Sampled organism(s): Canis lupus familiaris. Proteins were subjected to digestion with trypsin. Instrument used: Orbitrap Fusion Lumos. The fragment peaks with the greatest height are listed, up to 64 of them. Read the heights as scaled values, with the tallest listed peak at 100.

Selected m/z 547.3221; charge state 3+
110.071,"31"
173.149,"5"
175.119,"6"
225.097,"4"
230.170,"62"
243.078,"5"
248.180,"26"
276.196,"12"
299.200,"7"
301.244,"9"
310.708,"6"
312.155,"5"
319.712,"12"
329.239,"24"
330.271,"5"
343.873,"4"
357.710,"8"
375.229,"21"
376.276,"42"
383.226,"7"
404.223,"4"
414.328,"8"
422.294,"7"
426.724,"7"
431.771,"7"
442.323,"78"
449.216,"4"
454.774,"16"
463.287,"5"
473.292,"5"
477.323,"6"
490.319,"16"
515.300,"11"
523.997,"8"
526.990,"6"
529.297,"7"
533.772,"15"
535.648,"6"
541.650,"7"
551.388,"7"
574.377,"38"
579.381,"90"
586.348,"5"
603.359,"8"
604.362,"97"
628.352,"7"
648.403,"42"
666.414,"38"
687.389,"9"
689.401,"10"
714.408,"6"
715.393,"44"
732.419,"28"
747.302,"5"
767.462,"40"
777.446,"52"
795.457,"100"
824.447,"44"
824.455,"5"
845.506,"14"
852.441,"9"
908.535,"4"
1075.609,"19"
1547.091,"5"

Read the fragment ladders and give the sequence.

Converting the precursor at m/z 547.3221 (3+) to neutral mass gives 1638.944 Da.

Take water plus a proton (19.018) as the start and read the y series from the C-terminus:
y1 376.276: +357.258 = K(+229.16)
y2 490.319: +114.043 = N
y(n) 604.362: +114.043 = possibly N, or G + G
y(n) 732.419: +128.057 = Q
y(n) 845.506: +113.087 = L/I
From the final y ion to the full peptide (MH+): 794.45 = a gap that this step does not resolve

With a proton (1.007) as the starting point, the b ladder from the N-terminus reads:
b1 329.239: +328.232 = V with the terminal +229.16
b2 442.323: +113.084 = L/I
b3 579.381: +137.058 = H
b4 666.414: +87.033 = S
b5 795.457: +129.043 = E
b6 908.535: +113.078 = L/I

What the steps support is [+229.1629]-VLHSELQ{114.043}NK[+229.1629]; they leave the rest open. Leu and Ile weigh the same, so both are written L.

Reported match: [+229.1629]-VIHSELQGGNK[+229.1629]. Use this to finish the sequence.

- GG: calculated 114.043, observed 114.043
Calculated mass 1638.946 Da; observed 1638.944 Da.

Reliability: 99%
Explained peaks: 110.07 is H immonium, 225.10 is int HS, 230.17 is cleaved tag, 301.24 is a1, 329.24 is b1, 376.28 is y1, 414.33 is a2, 442.32 is b2, 454.77 is b6++, 473.29 is y2-NH3, 490.32 is y2, 541.65 is prec-NH3+++, 551.39 is a3, 579.38 is b3, 586.35 is y4-H2O, 604.36 is y4, 648.40 is b4-H2O, 666.41 is b4, 715.39 is y5-NH3, 732.42 is y5, 767.46 is a5, 777.45 is b5-H2O, 795.46 is b5, 845.51 is y6, 908.54 is b6, 1075.61 is b8-H2O